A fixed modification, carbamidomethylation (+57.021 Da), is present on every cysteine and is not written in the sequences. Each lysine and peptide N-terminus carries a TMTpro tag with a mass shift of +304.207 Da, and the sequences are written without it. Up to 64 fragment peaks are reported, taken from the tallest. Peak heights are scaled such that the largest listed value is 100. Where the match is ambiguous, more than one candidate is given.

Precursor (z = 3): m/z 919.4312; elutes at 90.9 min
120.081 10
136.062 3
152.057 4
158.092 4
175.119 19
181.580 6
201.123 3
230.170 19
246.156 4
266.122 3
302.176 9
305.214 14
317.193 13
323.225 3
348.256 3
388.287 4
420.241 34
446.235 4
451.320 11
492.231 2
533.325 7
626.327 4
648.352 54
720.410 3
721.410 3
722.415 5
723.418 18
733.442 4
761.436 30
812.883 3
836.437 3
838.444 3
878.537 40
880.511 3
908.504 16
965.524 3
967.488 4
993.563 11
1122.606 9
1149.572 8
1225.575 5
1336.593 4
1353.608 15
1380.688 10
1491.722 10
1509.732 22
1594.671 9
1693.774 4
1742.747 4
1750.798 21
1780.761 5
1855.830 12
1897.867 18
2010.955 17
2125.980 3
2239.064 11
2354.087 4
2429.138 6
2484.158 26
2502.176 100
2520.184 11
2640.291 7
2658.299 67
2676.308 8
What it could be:
#1 DIDLFGS(ph)DEEEEDKEAAR (99%)
Modified residues: phosphorylation on S7; Molecular formula: C101[13C]14H181N24[15N]4O47P; Explained intensity: 52%; Bond coverage: 17 of 17; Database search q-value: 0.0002; Observed mass: 2755.272 Da; Residues the ladder does not order: none
What each peak is:
120.08  Imm-F
158.09  y1-17
175.12  y1
246.16  y2
305.21  intact tag
317.19  y3
420.24  b1
446.24  y4
533.33  b2
626.33  y8^2
648.35  b3
733.44  a4
761.44  b4
812.88  y11^2
878.54  y5
880.51  a5
908.50  b5
965.52  b6
993.56  y6
1122.61  y7
1149.57  b8-98
1380.69  y9
1491.72  y10-18
1509.73  y10
1693.77  y12-98
1750.80  y13-98
1780.76  b13-98
1897.87  y14-98
2010.96  y15-98
2125.98  y16-98
2239.06  y17-98

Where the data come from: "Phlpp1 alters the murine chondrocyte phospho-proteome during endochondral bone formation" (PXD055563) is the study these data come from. Biological source: Mus musculus. Recorded for this sample: material: chondrocytes; extract: phosphopeptide enriched (Fe-NTA); fraction: 10. Proteins were digested with trypsin. Acquisition instrument: Orbitrap Fusion Lumos.